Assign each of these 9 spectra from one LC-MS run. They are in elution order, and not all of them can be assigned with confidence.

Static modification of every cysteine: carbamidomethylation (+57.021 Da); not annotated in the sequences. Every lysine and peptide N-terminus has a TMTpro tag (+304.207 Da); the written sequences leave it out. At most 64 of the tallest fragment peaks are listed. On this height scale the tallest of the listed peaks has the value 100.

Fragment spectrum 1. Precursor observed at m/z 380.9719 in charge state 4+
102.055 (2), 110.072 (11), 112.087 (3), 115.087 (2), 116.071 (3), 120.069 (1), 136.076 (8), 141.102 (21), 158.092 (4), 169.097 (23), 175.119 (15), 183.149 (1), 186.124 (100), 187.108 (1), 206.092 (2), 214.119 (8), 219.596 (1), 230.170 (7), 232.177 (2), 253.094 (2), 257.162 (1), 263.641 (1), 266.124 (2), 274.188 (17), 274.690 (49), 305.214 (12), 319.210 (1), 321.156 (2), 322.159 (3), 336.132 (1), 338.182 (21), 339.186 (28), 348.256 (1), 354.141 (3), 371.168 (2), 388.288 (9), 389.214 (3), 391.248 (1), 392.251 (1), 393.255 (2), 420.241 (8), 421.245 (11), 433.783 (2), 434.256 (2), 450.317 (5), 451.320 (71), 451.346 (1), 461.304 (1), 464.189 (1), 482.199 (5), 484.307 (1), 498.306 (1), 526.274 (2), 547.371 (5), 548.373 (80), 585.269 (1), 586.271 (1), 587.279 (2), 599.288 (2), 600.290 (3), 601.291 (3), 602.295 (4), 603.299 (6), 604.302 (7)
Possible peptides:
- EKEHDVR (90%)
Calculated monoisotopic mass: 1519.8604 Da | Precursor error: -1.2 ppm | Intensity explained: 13%
Fragment annotation:
175.119 y(1)
274.188 y(2)
389.214 y(3)
526.274 y(4)
263.641 y(4)++
434.256 b(1)
433.783 b(2)++
498.306 b(3)++
158.092 y(1)-NH3
257.162 y(2)-NH3
102.055 imm E
110.072 imm H
112.087 imm R-NH3
305.214 cleaved tag

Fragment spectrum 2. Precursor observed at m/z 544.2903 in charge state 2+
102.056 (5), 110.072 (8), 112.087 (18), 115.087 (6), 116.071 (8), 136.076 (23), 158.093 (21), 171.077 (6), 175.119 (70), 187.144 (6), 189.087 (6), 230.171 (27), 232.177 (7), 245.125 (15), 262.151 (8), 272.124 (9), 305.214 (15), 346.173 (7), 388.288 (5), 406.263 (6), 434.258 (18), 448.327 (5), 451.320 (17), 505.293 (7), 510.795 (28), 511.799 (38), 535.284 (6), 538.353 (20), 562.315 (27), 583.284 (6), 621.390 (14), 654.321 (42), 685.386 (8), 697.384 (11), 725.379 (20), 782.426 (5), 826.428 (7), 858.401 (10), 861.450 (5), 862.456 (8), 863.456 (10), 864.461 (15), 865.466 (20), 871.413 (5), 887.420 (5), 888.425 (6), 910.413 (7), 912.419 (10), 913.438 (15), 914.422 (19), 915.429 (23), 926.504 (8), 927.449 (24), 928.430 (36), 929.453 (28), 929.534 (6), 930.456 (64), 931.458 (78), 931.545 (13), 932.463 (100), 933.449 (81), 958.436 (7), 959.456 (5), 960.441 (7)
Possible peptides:
- EAGYTSR (85%)
- something else (15%)
Calculated monoisotopic mass: 1086.5630 Da | Precursor error: +2.8 ppm | Intensity explained: 28%
Fragment annotation:
175.119 y(1)
262.151 y(2)
583.284 y(5)
654.321 y(6)
434.258 b(1)
505.293 b(2)
562.315 b(3)
725.379 b(4)
826.428 b(5)
158.093 y(1)-NH3
245.125 y(2)-NH3
346.173 y(3)-NH3
406.263 a(1)
697.384 a(4)
535.284 precursor-H2O++
102.056 imm E
112.087 imm R-NH3
136.076 imm Y
305.214 cleaved tag

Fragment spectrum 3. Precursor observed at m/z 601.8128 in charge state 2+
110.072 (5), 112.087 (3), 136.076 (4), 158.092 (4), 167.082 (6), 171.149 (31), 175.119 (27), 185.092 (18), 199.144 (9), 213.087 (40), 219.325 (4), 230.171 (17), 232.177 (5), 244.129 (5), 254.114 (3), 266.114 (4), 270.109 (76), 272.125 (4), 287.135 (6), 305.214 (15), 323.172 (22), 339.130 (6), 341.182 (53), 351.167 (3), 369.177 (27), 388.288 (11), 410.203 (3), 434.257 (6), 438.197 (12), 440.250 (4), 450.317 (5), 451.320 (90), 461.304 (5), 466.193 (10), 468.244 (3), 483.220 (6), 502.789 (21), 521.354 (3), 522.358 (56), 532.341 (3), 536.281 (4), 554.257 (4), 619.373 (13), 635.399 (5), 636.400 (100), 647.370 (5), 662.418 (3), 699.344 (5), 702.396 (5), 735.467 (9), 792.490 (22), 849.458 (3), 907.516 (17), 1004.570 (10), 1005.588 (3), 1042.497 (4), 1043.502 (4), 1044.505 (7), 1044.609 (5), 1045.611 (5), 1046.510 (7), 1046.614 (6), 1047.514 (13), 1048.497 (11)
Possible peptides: unidentified

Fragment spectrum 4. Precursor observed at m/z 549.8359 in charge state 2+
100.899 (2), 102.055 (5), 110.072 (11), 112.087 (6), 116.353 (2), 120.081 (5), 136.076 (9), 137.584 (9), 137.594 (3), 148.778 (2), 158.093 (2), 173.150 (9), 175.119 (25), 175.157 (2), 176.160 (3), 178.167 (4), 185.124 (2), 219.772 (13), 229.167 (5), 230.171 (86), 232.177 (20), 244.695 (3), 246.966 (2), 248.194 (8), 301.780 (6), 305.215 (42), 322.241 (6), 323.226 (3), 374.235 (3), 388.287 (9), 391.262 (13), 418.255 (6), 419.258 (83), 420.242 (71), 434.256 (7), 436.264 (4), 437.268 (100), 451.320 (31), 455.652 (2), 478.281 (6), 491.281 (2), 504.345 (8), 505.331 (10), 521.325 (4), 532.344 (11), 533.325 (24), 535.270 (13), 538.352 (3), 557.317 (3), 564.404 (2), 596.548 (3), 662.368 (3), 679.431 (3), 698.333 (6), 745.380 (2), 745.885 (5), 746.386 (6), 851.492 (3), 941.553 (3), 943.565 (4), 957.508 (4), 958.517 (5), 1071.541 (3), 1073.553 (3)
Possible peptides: no confident match

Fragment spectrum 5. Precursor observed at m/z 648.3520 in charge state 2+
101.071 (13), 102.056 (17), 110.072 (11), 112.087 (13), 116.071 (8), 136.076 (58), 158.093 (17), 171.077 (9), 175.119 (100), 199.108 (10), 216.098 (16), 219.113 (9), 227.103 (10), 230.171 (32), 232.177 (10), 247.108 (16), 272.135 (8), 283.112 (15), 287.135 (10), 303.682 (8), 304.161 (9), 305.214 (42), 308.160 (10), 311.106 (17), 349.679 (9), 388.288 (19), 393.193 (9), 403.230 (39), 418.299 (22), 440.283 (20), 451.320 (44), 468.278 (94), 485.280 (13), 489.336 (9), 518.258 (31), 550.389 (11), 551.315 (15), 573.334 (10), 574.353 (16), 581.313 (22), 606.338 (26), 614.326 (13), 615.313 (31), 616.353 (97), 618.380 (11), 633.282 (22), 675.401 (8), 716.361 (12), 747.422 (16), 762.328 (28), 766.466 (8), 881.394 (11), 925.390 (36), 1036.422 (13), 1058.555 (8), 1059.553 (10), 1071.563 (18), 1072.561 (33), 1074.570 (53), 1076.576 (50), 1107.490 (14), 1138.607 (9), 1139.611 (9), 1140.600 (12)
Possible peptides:
- LAEEM[+15.9949]LNR (70%)
- something else (30%)
Fragment annotation:
175.119 y(1)
418.299 b(1)
489.336 b(2)
618.380 b(3)
747.422 b(4)
158.093 y(1)-NH3
272.135 y(2)-NH3
485.280 y(4)-CH4SO
614.326 y(5)-CH4SO
616.353 precursor-CH4SO++
102.056 imm E
112.087 imm R-NH3
305.214 cleaved tag
Likely interfering peptide: YM[+15.9949]TSSQYEDDVER, charge 3, m/z 648.30; its peaks: y(2) 304.161, y(3) 403.230, y(4) 518.258, b(2) 615.313, y(5) 633.282, b(3) 716.361, y(6) 762.328, y(7) 925.390

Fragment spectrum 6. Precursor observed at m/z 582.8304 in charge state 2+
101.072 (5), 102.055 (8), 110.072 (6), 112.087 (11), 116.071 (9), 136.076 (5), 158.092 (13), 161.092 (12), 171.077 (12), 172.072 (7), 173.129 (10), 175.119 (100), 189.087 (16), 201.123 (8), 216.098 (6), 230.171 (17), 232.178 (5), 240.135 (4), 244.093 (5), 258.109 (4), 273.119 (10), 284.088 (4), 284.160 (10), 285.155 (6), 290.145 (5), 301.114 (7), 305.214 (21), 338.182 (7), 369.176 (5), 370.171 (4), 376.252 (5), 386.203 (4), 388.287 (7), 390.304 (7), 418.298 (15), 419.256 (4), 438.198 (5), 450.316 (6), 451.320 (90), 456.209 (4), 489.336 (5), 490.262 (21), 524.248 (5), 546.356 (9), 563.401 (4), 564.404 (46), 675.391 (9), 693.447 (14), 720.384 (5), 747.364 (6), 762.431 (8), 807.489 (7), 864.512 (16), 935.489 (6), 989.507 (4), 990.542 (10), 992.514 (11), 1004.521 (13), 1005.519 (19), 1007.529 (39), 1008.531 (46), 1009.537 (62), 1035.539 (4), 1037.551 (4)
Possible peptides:
- IQESLDR (85%)
- something else (15%)
Calculated monoisotopic mass: 1163.6471 Da | Precursor error: -0.7 ppm | Intensity explained: 29%
Fragment annotation:
175.119 y(1)
290.145 y(2)
490.262 y(4)
747.364 y(6)
418.298 b(1)
546.356 b(2)
762.431 b(4)
990.542 b(6)
158.092 y(1)-NH3
273.119 y(2)-NH3
386.203 y(3)-NH3
390.304 a(1)
101.072 imm Q
102.055 imm E
112.087 imm R-NH3
305.214 cleaved tag

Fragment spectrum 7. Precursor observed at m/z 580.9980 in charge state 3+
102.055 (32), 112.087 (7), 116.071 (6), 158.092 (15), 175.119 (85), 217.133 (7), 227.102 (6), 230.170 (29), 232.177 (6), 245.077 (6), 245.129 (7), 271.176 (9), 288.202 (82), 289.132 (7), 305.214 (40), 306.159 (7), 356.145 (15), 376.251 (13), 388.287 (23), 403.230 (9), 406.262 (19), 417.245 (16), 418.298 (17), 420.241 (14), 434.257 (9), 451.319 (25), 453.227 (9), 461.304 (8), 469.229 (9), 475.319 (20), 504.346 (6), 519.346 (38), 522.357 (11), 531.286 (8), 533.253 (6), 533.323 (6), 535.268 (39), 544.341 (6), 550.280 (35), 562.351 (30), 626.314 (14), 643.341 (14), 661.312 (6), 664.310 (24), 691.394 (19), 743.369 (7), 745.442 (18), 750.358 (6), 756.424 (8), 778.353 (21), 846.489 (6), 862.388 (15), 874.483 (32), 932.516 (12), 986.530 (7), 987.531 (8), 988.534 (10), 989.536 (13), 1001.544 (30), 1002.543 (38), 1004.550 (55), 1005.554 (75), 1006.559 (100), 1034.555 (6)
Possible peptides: not identified

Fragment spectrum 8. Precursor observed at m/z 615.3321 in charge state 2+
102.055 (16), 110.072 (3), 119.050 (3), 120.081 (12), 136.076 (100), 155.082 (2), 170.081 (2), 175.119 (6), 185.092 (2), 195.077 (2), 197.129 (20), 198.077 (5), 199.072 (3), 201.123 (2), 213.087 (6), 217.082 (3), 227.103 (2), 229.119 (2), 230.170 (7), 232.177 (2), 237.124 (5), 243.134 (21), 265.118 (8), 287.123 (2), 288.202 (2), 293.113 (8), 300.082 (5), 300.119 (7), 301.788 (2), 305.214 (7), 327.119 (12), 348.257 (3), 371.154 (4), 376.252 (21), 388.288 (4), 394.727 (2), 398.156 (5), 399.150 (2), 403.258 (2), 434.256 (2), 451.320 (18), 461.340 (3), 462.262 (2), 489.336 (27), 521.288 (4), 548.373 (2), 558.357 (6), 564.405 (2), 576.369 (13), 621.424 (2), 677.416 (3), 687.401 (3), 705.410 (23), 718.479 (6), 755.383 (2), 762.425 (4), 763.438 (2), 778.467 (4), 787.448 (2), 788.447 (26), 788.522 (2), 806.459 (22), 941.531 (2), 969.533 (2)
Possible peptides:
- AISETYEI (80%)
- something else (20%)
Fragment annotation:
376.252 b(1)
489.336 b(2)
576.369 b(3)
705.410 b(4)
806.459 b(5)
243.134 y(2)-H2O
558.357 b(3)-H2O
687.401 b(4)-H2O
788.447 b(5)-H2O
348.257 a(1)
461.340 a(2)
548.373 a(3)
677.416 a(4)
778.467 a(5)
199.072 int. SE-H2O
201.123 int. IS
217.082 int. SE
237.124 int. TY-CO
265.118 int. TY
293.113 int. YE
102.055 imm E
136.076 imm Y
305.214 cleaved tag

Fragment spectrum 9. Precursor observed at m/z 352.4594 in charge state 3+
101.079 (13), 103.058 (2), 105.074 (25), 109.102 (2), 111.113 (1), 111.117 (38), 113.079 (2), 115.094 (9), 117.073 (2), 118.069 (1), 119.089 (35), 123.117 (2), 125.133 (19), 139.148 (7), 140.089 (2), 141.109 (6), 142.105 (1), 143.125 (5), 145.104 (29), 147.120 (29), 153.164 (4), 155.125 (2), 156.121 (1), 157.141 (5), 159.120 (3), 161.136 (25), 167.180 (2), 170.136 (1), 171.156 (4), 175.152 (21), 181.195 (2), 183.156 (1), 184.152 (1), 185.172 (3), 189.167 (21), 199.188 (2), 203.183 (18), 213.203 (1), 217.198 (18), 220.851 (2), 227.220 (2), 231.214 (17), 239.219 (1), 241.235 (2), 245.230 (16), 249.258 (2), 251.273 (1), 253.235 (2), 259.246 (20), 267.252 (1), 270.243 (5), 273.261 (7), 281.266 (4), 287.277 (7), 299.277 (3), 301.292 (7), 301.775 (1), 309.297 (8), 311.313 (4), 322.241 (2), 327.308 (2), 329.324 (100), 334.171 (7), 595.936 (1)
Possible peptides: no reliable match

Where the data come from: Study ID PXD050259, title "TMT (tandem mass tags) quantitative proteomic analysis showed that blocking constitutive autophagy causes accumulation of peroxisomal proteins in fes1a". Origin (species): Arabidopsis thaliana. The sample: material: seedlings; medium: MS solid medium. Proteolytic enzyme: trypsin. The spectra come from Q Exactive HF, and fragmentation was by HCD.